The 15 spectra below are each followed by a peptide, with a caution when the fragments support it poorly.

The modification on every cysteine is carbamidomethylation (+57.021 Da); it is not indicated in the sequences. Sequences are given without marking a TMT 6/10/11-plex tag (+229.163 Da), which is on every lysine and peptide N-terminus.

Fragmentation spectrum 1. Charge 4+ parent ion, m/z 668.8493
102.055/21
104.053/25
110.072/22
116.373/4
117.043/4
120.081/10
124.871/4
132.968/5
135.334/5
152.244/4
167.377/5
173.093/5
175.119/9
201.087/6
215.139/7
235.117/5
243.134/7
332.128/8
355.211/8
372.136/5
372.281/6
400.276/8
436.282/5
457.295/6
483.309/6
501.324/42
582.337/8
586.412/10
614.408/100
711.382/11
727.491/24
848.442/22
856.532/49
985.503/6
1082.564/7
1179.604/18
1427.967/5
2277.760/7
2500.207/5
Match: GITLIEMAEIEPPHHELNPM[+15.9949]R
Match confidence: 0.60
Also possible: GITLIEM[+15.9949]AEIEPPHHELNPMR, probability 0.25; anything else, probability 0.15
Source protein: STE20-like serine/threonine-protein kinase (SLK, Q9H2G2) | Species: Homo sapiens | Observed mass: 2671.368 Da
Peak assignments (top candidate): 614.41 -> b4+; 856.53 -> b6+; 501.32 -> b3+; 104.05 -> M immonium; 727.49 -> b5+; 110.07 -> H immonium; 848.44 -> y7-CH4SO+; 102.06 -> E immonium; 1179.60 -> y10-CH4SO+; 711.38 -> y6-CH4SO+; 586.41 -> a4+; 175.12 -> y1+; 582.34 -> y5-CH4SO+; 332.13 -> internal EMA; 355.21 -> y3-CH4SO+; 400.28 -> b2+; 215.14 -> internal IT; 243.13 -> internal IE; 201.09 -> internal AE; 483.31 -> b3-H2O+; 372.28 -> a2+; 985.50 -> y8-CH4SO+; 173.09 -> internal AE-CO; 235.12 -> internal PH

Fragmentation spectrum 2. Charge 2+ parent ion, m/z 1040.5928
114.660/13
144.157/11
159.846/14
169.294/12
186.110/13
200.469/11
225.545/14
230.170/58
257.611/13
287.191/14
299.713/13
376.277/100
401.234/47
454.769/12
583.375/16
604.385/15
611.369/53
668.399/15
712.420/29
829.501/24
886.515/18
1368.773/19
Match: GNPLTPGVTQGPQIDK
Match confidence: 0.99
Bonds covered: 8 of 15 | Source protein: Aldehyde dehydrogenase 1A1 (ALDH1A1, P00352) | Species: Homo sapiens | Observed mass: 2079.171 Da | Order not shown by the fragments: P3-L4, P6-Q10, P12-Q13, I14-D15
Peak assignments: 376.28 -> y1+; 230.17 -> tag ion; 611.37 -> b4+; 401.23 -> b2+; 712.42 -> b5+; 829.50 -> y5+; 1368.77 -> y11+; 886.52 -> y6+; 583.38 -> a4+; 604.39 -> y3+; 287.19 -> b1+

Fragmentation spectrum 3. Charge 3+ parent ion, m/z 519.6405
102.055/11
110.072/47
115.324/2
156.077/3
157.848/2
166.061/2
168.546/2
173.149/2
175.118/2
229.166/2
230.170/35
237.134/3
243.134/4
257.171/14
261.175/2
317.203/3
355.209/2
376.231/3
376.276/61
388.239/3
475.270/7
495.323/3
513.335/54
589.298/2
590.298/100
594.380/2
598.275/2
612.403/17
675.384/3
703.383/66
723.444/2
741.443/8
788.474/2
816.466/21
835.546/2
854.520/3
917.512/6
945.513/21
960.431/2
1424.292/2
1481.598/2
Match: SASDLLEVHK
Match confidence: 0.99
Bonds covered: 9 of 9 | Observed mass: 1555.900 Da | Order not shown by the fragments: none
Peak assignments: 590.30 -> b4+; 703.38 -> b5+; 376.28 -> y1+; 513.34 -> y2+; 110.07 -> H immonium; 230.17 -> tag ion; 816.47 -> b6+; 945.51 -> b7+; 612.40 -> y3+; 257.17 -> y2++; 102.06 -> E immonium; 741.44 -> y4+; 475.27 -> b3+; 917.51 -> a7+; 243.13 -> internal LE; 388.24 -> b2+; 317.20 -> b1+; 237.13 -> internal VH; 675.38 -> a5+; 495.32 -> y2-H2O+; 788.47 -> a6+

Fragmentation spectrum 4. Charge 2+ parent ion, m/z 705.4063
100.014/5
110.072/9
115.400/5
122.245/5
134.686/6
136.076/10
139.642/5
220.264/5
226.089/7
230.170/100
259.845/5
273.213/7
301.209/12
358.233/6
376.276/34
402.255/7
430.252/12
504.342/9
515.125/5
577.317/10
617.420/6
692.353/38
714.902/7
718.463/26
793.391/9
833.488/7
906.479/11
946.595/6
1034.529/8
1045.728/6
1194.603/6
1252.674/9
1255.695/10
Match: AQ[+0.9840]FDTLQK
Match confidence: 0.99
Bonds covered: 7 of 7 | Source protein: Tyrosine-protein kinase Yes (YES1, P07947) | Species: Homo sapiens | Observed mass: 1408.798 Da | Order not shown by the fragments: none
Peak assignments: 230.17 -> tag ion; 692.35 -> b4+; 376.28 -> y1+; 718.46 -> y4+; 301.21 -> b1+; 430.25 -> b2+; 906.48 -> b6+; 577.32 -> b3+; 793.39 -> b5+; 504.34 -> y2+; 1034.53 -> b7+; 402.26 -> a2+; 833.49 -> y5+; 273.21 -> a1+; 617.42 -> y3+

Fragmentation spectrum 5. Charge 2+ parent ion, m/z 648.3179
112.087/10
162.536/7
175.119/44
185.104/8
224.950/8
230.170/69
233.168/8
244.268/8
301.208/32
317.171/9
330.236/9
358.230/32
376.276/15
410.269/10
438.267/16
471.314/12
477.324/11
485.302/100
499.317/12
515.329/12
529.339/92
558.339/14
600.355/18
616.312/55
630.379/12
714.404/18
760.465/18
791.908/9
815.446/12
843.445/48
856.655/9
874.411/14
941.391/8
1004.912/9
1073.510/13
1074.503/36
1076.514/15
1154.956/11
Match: QLENEMM[+15.9949]R
Match confidence: 0.55
Also possible: QLENEM[+15.9949]MR, probability 0.45
Source protein: Serine/threonine-protein kinase LATS1 (LATS1, O95835) | Species: Homo sapiens | Observed mass: 1294.621 Da
Peak assignments (top candidate): 230.17 -> tag ion; 843.45 -> b5+; 175.12 -> y1+; 358.23 -> b1+; 714.40 -> b4+; 600.36 -> b3+; 874.41 -> y7-CH4SO+; 471.31 -> b2+; 815.45 -> a5+; 112.09 -> R-NH3 immonium; 330.24 -> a1+

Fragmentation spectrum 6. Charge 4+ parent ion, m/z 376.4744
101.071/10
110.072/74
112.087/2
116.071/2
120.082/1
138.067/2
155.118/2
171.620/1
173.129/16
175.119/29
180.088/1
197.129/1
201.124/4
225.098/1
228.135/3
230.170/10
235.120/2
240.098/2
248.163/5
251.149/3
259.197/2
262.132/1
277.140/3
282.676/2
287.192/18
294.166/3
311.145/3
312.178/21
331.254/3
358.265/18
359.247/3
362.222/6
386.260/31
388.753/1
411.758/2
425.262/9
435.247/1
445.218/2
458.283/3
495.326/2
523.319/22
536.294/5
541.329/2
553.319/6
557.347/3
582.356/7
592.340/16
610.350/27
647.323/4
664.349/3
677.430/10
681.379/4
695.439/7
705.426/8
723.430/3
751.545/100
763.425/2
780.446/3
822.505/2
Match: GVHSIVQQLHR
Match confidence: 0.99
Bonds covered: 10 of 10 | Source protein: Ribosomal protein S6 kinase alpha-3 (RPS6KA3, P51812) | Species: Homo sapiens | Observed mass: 1501.868 Da | Order not shown by the fragments: none
Peak assignments: 110.07 -> H immonium; 386.26 -> b2+; 175.12 -> y1+; 610.35 -> b4+; 523.32 -> b3+; 312.18 -> y2+; 358.27 -> a2+; 287.19 -> b1+; 592.34 -> b4-H2O+; 173.13 -> internal SI-CO; 101.07 -> Q immonium; 230.17 -> tag ion; 425.26 -> y3+; 705.43 -> b5-H2O+; 582.36 -> a4+; 695.44 -> a5+; 362.22 -> b5++; 553.32 -> y4+; 536.29 -> y4-NH3+; 201.12 -> internal SI; 681.38 -> y5+; 780.45 -> y6+; 664.35 -> y5-NH3+; 294.17 -> y2-H2O+; 251.15 -> internal LH; 723.43 -> b5+; 228.14 -> internal VQ; 112.09 -> R-NH3 immonium; 259.20 -> a1+; 822.51 -> b6+; 763.43 -> y6-NH3+; 495.33 -> a3+; 411.76 -> b6++; 225.10 -> internal HS

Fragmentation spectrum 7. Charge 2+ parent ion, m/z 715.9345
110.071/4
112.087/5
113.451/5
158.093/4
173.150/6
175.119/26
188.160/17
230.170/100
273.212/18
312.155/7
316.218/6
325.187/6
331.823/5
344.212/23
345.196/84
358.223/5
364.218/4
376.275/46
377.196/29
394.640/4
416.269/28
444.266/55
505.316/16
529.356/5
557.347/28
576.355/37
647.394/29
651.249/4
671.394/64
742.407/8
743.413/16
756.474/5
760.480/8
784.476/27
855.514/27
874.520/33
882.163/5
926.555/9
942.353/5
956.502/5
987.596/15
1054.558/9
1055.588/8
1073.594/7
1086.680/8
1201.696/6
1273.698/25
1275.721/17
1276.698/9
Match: DVINLAAEK
Match confidence: 0.99
Bonds covered: 8 of 8 | Observed mass: 1429.854 Da | Order not shown by the fragments: none
Peak assignments: 230.17 -> tag ion; 345.20 -> b1+; 671.39 -> b4+; 444.27 -> b2+; 376.28 -> y1+; 576.36 -> y3+; 874.52 -> y6+; 647.39 -> y4+; 416.27 -> a2+; 557.35 -> b3+; 855.51 -> b6+; 784.48 -> b5+; 505.32 -> y2+; 987.60 -> y7+; 926.56 -> b7+; 1086.68 -> y8+; 760.48 -> y5+; 1055.59 -> b8+; 529.36 -> a3+

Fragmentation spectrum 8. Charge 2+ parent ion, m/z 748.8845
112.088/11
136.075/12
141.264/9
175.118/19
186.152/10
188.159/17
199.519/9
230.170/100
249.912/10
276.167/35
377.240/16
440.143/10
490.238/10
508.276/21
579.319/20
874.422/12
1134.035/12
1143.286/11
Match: FMAPESLSETR
Match confidence: 0.99
Bonds covered: 5 of 10 | Source protein: Calcium/calmodulin-dependent protein kinase kinase 2 (CAMKK2, Q96RR4) | Species: Homo sapiens | Observed mass: 1495.754 Da | Order not shown by the fragments: P4-E9
Peak assignments: 230.17 -> tag ion; 276.17 -> y2+; 508.28 -> b2+; 579.32 -> b3+; 175.12 -> y1+; 377.24 -> b1+; 874.42 -> b6-H2O+; 112.09 -> R-NH3 immonium

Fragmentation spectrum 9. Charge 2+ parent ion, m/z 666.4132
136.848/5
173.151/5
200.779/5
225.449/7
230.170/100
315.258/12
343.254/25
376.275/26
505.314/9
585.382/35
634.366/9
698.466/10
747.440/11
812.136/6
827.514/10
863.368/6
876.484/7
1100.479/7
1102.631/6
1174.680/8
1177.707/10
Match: ILELEEK
Match confidence: 0.90
Bonds covered: 6 of 6 | Observed mass: 1330.812 Da | Order not shown by the fragments: none
Peak assignments: 230.17 -> tag ion; 585.38 -> b3+; 376.28 -> y1+; 343.25 -> b1+; 315.26 -> a1+; 747.44 -> y4+; 827.51 -> b5+; 698.47 -> b4+; 505.31 -> y2+; 634.37 -> y3+; 876.48 -> y5+

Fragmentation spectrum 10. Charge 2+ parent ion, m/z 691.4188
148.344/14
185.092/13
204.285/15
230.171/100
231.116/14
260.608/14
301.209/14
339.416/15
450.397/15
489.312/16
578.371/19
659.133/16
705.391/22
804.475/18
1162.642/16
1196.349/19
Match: ATTTTVTTK
Match confidence: 0.55
Also possible: anything else, probability 0.45
Observed mass: 1380.823 Da
Peak assignments: 230.17 -> tag ion; 705.39 -> b5+; 578.37 -> y3+; 804.48 -> b6+; 301.21 -> b1+

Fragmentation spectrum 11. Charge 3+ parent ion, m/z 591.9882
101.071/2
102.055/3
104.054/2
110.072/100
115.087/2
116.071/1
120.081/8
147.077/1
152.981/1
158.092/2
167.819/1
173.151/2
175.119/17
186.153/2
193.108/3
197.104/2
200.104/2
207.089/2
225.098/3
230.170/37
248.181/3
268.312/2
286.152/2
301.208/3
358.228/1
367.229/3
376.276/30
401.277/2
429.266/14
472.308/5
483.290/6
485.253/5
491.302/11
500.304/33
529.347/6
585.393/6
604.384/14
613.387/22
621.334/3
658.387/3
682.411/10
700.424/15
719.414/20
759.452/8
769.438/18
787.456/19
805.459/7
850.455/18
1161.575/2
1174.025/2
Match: AGAAISSHMDIDK
Match confidence: 0.99
Bonds covered: 12 of 12 | Source protein: Aldehyde dehydrogenase 1A1 (ALDH1A1, P00352) | Species: Homo sapiens | Observed mass: 1772.943 Da | Order not shown by the fragments: none
Peak assignments: 110.07 -> H immonium; 230.17 -> tag ion; 500.30 -> b4+; 376.28 -> y1+; 613.39 -> b5+; 719.41 -> y4+; 787.46 -> b7+; 850.46 -> y5+; 769.44 -> b7-H2O+; 700.42 -> b6+; 429.27 -> b3+; 604.38 -> y3+; 491.30 -> y2+; 682.41 -> b6-H2O+; 759.45 -> a7+; 585.39 -> a5+; 485.25 -> y6-H2O++; 472.31 -> a4+; 301.21 -> b1+; 225.10 -> internal SH; 197.10 -> internal SH-CO; 104.05 -> M immonium; 401.28 -> a3+; 207.09 -> internal SH-H2O; 1161.58 -> y8+; 200.10 -> internal GAA; 358.23 -> b2+

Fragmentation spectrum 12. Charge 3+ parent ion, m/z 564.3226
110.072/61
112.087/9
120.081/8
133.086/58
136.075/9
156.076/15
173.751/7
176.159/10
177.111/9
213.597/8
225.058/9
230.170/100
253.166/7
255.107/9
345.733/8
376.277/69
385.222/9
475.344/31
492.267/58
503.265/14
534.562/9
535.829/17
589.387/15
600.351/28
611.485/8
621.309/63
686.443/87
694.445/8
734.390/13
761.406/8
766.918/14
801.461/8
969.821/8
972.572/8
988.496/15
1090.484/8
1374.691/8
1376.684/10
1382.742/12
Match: FDELRDPNVK
Match confidence: 0.99
Bonds covered: 8 of 9 | Source protein: Glycogen synthase kinase-3 beta (GSK3B, P49841) | Species: Homo sapiens | Observed mass: 1689.946 Da | Order not shown by the fragments: F1-D2
Peak assignments: 230.17 -> tag ion; 686.44 -> y4+; 376.28 -> y1+; 621.31 -> b3+; 492.27 -> b2+; 475.34 -> y2+; 600.35 -> y8++; 535.83 -> y7++; 589.39 -> y3+; 988.50 -> b6-NH3+; 503.27 -> b6++; 734.39 -> b4+; 385.22 -> internal LRD; 112.09 -> R-NH3 immonium; 801.46 -> y5+; 120.08 -> F immonium

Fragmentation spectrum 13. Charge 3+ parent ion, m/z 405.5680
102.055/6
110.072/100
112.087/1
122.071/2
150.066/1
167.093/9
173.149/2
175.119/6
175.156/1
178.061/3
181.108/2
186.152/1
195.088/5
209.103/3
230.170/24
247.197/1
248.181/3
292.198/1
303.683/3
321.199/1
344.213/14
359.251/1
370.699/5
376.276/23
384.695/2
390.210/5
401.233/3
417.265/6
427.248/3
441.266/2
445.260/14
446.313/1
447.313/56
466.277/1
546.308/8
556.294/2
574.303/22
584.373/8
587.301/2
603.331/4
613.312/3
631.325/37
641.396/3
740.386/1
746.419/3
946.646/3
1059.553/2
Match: NTEGHAK
Match confidence: 0.99
Bonds covered: 6 of 6 | Observed mass: 1213.682 Da | Order not shown by the fragments: none
Peak assignments: 110.07 -> H immonium; 447.31 -> y2+; 631.33 -> b4+; 230.17 -> tag ion; 376.28 -> y1+; 574.30 -> b3+; 344.21 -> b1+; 445.26 -> b2+; 167.09 -> internal GH-CO; 584.37 -> y3+; 546.31 -> a3+; 417.27 -> a2+; 102.06 -> E immonium; 195.09 -> internal GH; 603.33 -> a4+; 641.40 -> y4+; 209.10 -> internal HA; 613.31 -> b4-H2O+; 427.25 -> b2-H2O+; 384.70 -> b5++; 181.11 -> internal HA-CO; 556.29 -> b3-H2O+; 321.20 -> y4++; 359.25 -> y1-NH3+

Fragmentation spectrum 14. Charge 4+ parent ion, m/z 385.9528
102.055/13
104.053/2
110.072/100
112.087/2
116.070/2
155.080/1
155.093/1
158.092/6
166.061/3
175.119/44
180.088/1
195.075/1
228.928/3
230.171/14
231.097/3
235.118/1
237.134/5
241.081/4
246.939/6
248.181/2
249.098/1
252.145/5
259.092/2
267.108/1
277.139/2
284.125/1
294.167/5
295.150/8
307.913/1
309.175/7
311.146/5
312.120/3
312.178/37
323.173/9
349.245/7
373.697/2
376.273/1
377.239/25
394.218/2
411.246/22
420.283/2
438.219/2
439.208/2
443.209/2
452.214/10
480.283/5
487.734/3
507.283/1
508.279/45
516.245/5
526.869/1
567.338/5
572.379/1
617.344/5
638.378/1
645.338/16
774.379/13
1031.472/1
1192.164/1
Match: FMHEEAGVVHR
Match confidence: 0.99
Bonds covered: 10 of 10 | Source protein: Ribosomal protein S6 kinase alpha-4 (RPS6KA4, O75676) | Species: Homo sapiens | Observed mass: 1539.782 Da | Order not shown by the fragments: none
Peak assignments: 110.07 -> H immonium; 508.28 -> b2+; 175.12 -> y1+; 312.18 -> y2+; 377.24 -> b1+; 411.25 -> y3+; 645.34 -> b3+; 230.17 -> tag ion; 774.38 -> b4+; 102.06 -> E immonium; 452.21 -> b5++; 323.17 -> b3++; 295.15 -> y2-NH3+; 349.25 -> a1+; 158.09 -> y1-NH3+; 237.13 -> internal VH; 480.28 -> a2+; 567.34 -> y5+; 617.34 -> a3+; 294.17 -> y2-H2O+; 516.25 -> b7++; 241.08 -> internal EE-H2O; 487.73 -> b6++; 231.10 -> internal EE-CO; 394.22 -> y3-NH3+; 112.09 -> R-NH3 immonium; 443.21 -> b5-H2O++; 259.09 -> internal EE; 104.05 -> M immonium; 267.11 -> internal HE; 638.38 -> y6+; 249.10 -> internal HE-H2O

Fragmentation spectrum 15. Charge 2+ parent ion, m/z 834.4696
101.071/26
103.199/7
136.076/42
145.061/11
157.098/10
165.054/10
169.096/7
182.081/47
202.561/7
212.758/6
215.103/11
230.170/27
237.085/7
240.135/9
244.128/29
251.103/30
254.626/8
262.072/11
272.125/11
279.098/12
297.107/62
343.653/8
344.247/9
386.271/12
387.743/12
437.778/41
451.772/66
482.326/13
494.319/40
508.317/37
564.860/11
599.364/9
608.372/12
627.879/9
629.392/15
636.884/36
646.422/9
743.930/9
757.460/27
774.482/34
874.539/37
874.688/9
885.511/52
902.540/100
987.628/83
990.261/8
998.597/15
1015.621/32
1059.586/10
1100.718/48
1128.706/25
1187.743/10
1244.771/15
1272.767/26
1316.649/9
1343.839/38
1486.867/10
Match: RLFQQILSGVDY
Match confidence: 0.99
Bonds covered: 10 of 11 | Source protein: 5'-AMP-activated protein kinase catalytic subunit alpha-1 (PRKAA1, Q13131) | Species: Homo sapiens | Observed mass: 1666.925 Da | Order not shown by the fragments: L2-F3
Peak assignments: 902.54 -> b5+; 987.63 -> a6+; 297.11 -> y2+; 885.51 -> b5-NH3+; 1100.72 -> a7+; 182.08 -> y1+; 136.08 -> Y immonium; 508.32 -> b6++; 636.88 -> b9++; 774.48 -> b4+; 1015.62 -> b6+; 244.13 -> internal SGV; 757.46 -> b4-NH3+; 230.17 -> tag ion; 101.07 -> Q immonium; 1272.77 -> b9+; 1128.71 -> b7+; 1244.77 -> a9+; 629.39 -> b3-NH3+; 998.60 -> b6-NH3+; 482.33 -> b2-NH3+; 386.27 -> b1+; 279.10 -> y2-H2O+; 608.37 -> b8++; 145.06 -> internal SG; 272.13 -> internal GVD; 215.10 -> internal VD; 564.86 -> b7++; 1486.87 -> b11+; 157.10 -> internal GV; 599.36 -> b8-H2O++; 627.88 -> b9-H2O++; 646.42 -> b3+; 743.93 -> b11++

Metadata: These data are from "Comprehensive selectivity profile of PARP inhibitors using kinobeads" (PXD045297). Sample source (organism): Homo sapiens. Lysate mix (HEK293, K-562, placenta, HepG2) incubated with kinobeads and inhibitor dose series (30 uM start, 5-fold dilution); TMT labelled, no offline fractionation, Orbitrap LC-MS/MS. Protease for the digest: trypsin.